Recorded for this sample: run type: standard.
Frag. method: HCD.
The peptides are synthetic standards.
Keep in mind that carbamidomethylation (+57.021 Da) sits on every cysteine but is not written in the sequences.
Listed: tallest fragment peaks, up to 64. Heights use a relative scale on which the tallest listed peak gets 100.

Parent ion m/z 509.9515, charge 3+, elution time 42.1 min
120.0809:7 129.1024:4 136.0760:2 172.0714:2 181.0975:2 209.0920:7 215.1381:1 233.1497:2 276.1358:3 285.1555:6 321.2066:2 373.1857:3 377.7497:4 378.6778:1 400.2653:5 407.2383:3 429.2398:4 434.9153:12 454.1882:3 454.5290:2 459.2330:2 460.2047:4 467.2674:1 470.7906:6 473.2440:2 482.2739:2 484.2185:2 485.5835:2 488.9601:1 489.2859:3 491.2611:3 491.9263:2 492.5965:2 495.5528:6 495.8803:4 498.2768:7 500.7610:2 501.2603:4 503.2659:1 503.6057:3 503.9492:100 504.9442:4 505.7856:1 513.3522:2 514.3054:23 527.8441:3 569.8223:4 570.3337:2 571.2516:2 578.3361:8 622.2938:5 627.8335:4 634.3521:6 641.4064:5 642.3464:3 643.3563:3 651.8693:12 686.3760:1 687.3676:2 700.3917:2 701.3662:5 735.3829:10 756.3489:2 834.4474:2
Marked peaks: y3 +PRK at 400.2653, y4 +I at 513.3522, y5 +Q at 641.4064, y5++ at 321.2066, y6++ +L at 377.7497, y7++ +W at 470.7906, y8++ +S at 514.3054, y9++ +Q at 578.3361, y10++ +F at 651.8693, y10+++ at 434.9153, y11++ +P at 700.3917, y11+++ at 467.2674, b3 +QPF at 373.1857, y1-H2O at 129.1024, y8-NH3++ at 505.7856, y9-NH3++ at 569.8223, y10-NH3++ at 643.3563, b2-NH3 at 209.0920, b4-NH3 at 484.2185, b5-NH3 at 571.2516, b6-H2O at 756.3489, prec-H2O+++ at 503.9492, internal-FQ at 276.1358, imm(F) at 120.0809
Best candidate: QPFQSWLQIPRK (prob. 99%)
Molecular formula: C72H110N20O17
Calculated monoisotopic mass: 1526.8358 Da
Explained intensity: 64%
Precursor neutral mass: 1526.833 Da